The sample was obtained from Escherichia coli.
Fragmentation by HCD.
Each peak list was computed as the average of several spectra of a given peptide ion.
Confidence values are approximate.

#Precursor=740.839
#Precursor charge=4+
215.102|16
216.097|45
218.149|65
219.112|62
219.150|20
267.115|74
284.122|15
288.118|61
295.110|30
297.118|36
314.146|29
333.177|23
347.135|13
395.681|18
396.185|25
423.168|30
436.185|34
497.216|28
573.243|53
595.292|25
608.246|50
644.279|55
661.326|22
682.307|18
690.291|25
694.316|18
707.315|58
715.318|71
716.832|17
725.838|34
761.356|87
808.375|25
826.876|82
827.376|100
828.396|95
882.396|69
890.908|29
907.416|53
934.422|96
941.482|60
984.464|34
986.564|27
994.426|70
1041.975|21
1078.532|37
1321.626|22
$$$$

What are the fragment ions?
827.376 y15++ 13C
934.422 y17++
828.396 y8+
761.356 y14++
826.876 y15++
267.115 a2+
715.318 y7+
994.426 b9+
882.396 y16-NH3++
218.149 y2+
288.118 internal-TAD
941.482 y9+
707.315 b6+
644.279 y6+
573.243 y5+
608.246 b5+
216.097 internal-SQ
725.838 y13++
436.185 y4+
423.168 b3+
295.110 b2+
314.146 internal-QGQ
890.908 y16++
690.291 b6-NH3+
595.292 y11-NH3++
333.177 y3+
1321.626 y12+
219.150 y2+ 13C
716.832 y13-H2O++
215.102 internal-DV
347.135 internal-SQM

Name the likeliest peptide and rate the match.
YMQGQVTADVSQMAEDQHLLAAHCDAK (0.99)

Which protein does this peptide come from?
tRNA-modifying protein YgfZ (ygfZ, P0ADE8), residues 40 to 66.

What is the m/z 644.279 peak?
The ion y6+ gives the peak at m/z 644.279; it corresponds to the last 6 residues (AHCDAK), charge 1+.